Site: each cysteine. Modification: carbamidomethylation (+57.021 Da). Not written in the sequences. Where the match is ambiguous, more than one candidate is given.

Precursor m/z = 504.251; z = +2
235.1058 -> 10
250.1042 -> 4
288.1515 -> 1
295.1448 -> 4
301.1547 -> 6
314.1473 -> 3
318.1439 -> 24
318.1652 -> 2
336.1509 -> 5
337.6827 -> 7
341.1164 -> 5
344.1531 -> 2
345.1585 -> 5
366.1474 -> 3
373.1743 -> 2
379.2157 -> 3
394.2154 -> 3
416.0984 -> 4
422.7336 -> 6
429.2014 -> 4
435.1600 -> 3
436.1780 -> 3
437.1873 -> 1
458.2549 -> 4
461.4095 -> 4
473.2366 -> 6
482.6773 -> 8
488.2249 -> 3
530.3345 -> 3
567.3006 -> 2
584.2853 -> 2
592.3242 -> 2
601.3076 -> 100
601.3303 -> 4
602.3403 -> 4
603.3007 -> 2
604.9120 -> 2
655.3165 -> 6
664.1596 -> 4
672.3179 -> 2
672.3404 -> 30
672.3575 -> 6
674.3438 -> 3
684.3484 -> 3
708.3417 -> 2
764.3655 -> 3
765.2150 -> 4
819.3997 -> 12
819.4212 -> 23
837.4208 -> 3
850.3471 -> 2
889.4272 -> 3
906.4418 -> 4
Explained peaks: 601.3076: y5+ | 301.1547: y5++ | 672.3404: y6+ | 819.4212: y7+ | 906.4418: y8+ | 336.1509: b3+ | 584.2853: y5-NH3+ | 655.3165: y6-NH3+ | 889.4272: y8-NH3+ | 318.1439: b3-H2O+ | 235.1058: internal-SF
What it could be: {"TSFAPSQNR": 0.99}
Modifications: none
Explained intensity: 58%
Cleavages seen: 4 of 8
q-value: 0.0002
Source protein: Heme transporter BhuA (bhuA, Q576D7)
Location: 632-640
Order not shown by the fragments: P5-R9

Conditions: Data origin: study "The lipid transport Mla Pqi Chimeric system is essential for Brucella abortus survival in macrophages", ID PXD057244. Taxonomy: Brucella abortus. The sample: material: cell lysate; extract: Strep-tag affinity pull-down of MpcA (MagStrep XT beads). The sample was digested using trypsin. Instrument for these spectra: timsTOF Pro.